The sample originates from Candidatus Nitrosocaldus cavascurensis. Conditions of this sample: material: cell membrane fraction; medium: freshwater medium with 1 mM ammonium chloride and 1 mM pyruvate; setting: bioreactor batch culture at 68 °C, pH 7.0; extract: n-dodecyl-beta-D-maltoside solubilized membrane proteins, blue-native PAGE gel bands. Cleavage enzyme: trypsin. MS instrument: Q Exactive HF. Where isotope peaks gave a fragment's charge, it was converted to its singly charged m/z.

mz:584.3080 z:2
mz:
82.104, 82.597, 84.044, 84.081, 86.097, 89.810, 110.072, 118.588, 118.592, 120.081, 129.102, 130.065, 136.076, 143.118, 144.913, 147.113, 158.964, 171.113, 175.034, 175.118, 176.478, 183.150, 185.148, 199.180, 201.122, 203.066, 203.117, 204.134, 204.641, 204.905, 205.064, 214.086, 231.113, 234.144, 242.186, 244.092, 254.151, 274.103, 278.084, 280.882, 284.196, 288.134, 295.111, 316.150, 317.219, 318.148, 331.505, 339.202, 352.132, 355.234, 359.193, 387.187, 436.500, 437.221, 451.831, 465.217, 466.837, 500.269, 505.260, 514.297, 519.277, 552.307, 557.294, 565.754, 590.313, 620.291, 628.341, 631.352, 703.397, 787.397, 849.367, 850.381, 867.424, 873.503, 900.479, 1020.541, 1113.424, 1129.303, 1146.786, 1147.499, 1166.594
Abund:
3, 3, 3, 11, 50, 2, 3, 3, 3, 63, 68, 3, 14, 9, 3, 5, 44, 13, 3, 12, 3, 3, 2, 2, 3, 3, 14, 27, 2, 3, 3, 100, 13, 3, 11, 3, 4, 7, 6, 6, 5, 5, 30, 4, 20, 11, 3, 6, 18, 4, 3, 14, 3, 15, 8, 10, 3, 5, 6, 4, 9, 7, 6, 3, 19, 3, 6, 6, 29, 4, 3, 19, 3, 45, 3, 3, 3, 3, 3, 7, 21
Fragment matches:
- Imm-K-17, 84.081
- Imm-L/I, 86.097
- Imm-F, 120.081
- y2, 204.134
- b2-64, 231.113
- int. ASD, 274.103
- int. GIL, 284.196
- b3-64, 288.134
- b2, 295.111
- int. SDL, 316.150
- y3, 317.219
- int. M(ox)GI, 318.148
- b3, 352.132
- int. GILA, 355.234
- int. LASD, 387.187
- a4, 437.221
- b4, 465.217
- b5-64, 514.297
- y5, 519.277
- prec-64(2+), 552.307
- y6, 590.313
- y7, 703.397
- b8-64, 787.397
- y9, 873.503
- b9-64, 900.479
- y10, 1020.541
Candidates: {"FM(ox)GILASDLKG": "99%"}
Mods: oxidation on M2
Monoisotopic mass: 1166.6005 Da
Explained intensity: 47%
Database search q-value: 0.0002
Protein match: Uncharacterized protein (NCAV_0977, A0A2K5ARC7)
Protein positions: 179-189
Protein's organism: Candidatus Nitrosocaldus
Measured neutral mass: 1166.601 Da
Order not shown by the fragments: S7-D8, K10-G11